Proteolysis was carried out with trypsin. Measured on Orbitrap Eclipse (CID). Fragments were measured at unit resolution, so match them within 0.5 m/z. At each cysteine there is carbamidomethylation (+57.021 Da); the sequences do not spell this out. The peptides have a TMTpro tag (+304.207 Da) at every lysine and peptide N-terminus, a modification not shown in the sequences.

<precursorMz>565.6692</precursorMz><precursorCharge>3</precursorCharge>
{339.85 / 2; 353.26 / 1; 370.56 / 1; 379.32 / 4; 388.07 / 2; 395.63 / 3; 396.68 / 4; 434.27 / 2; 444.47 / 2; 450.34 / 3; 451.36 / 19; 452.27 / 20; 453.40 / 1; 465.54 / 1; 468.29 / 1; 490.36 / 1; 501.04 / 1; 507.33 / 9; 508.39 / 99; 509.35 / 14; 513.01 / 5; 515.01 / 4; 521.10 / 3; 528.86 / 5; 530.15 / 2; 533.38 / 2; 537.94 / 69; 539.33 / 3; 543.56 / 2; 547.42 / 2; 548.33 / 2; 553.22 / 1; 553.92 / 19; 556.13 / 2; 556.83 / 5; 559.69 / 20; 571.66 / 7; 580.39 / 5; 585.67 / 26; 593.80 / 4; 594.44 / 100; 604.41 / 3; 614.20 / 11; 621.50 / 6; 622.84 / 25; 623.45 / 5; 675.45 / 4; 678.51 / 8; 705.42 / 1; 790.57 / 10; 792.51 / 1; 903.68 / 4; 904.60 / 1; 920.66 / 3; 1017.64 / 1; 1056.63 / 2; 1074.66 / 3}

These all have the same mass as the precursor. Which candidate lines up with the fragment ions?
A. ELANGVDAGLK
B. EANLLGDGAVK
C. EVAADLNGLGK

Candidate C. Matched ions (b and y): 7 for A, 8 for B and 16 for C.

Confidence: 0.99
Peaks accounted for:
y1: 451.36
b6 2+: 452.27
y2: 508.39
b8-H2O 2+: 528.86
b2: 533.38
b8 2+: 537.94
precursor-H2O 3+: 559.69
b9-H2O 2+: 585.67
b9 2+: 594.44
y3: 621.50
b4: 675.45
y4: 678.51
b5: 790.57
y5: 792.51
b6: 903.68
b6 M+1: 904.60
b7: 1017.64
b8-H2O: 1056.63
b8: 1074.66